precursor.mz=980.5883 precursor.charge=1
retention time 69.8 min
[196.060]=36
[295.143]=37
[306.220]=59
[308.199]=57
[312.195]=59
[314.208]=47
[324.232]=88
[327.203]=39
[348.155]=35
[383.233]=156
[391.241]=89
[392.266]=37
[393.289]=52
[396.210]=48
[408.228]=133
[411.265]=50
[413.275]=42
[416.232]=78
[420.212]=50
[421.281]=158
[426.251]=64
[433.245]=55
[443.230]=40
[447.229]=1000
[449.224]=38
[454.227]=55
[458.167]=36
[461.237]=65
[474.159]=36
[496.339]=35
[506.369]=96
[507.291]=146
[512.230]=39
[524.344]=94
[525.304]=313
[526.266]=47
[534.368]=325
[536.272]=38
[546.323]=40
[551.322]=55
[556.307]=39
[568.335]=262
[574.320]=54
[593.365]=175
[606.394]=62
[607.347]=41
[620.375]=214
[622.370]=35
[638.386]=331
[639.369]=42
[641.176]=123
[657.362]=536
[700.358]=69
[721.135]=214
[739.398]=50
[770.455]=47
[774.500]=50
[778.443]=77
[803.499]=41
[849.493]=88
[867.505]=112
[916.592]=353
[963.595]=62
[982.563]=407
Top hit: LPLPLPM(+15.99)AL [99%]
Formula: C47H81N9O11S
Mass error: +3.5 ppm
Explained intensity: 46%
Cleavages seen: 7 of 8
Protein: Angiomotin-like protein 1 (AMOTL1, Q8IY63)
Protein positions: 407-415
Interpreted peaks:
y4 447.229
y6 +PL 657.362
y7 +L 770.455
y8 +P 867.505
b3 +LPL 324.232
b4 +P 421.281
b5 +L 534.368
b7 +PM(+15.99) 778.443
b8 +A 849.493
y4-64 383.233
y6-64 593.365
y8-64 803.499
a4 393.289
a5 506.369
prec-64 916.592
internal PLP 308.199
internal PLPM(+15.99)A 526.266

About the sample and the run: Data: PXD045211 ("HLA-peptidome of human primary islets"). The sample originates from Homo sapiens. Proteolytic digestion was not part of the sample preparation. Note that the instrument was timsTOF SCP.